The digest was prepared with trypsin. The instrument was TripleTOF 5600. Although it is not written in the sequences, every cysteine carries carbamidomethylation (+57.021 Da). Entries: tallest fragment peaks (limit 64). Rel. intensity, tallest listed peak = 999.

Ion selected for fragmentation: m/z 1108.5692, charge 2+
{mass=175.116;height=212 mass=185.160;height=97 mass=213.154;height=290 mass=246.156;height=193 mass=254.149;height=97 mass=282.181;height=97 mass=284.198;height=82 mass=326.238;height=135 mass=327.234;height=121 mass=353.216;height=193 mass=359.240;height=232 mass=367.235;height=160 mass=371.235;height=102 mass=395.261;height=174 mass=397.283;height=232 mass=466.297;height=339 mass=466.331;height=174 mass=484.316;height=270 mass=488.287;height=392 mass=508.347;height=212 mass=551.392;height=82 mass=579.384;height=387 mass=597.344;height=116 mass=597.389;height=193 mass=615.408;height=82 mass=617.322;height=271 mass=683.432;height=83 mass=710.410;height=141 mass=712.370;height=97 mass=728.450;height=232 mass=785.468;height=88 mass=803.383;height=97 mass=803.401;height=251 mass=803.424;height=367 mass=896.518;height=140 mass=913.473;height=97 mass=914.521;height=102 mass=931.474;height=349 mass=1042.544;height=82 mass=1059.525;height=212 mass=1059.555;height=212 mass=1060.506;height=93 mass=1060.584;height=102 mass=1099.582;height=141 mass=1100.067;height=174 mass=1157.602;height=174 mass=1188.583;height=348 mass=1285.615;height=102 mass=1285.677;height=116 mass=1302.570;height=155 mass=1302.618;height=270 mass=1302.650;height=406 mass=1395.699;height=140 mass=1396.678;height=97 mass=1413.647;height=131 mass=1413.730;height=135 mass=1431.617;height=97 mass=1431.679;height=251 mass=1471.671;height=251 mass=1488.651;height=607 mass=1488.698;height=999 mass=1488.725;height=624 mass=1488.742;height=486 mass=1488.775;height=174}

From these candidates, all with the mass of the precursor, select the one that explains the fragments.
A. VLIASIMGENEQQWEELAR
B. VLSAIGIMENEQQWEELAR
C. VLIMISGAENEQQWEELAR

The answer is VLIASIMGENEQQWEELAR, option A. Matched b and y ions stand at 19 for A, 15 for B and 14 for C.

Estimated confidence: 99%
Identified fragments:
175.116	y1
246.156	y2
359.240	y3
488.287	y4
617.322	y5
803.401	y6
931.474	y7
1059.525	y8
1188.583	y9
1302.618	y10
1488.651	y12
326.238	b3
397.283	b4
484.316	b5
597.389	b6
728.450	b7
785.468	b8
1157.602	b11
1413.730	b13
1413.647	y11-H2O
1471.671	y12-NH3
466.297	b5-H2O
579.384	b6-H2O
1395.699	b13-H2O
1396.678	b13-NH3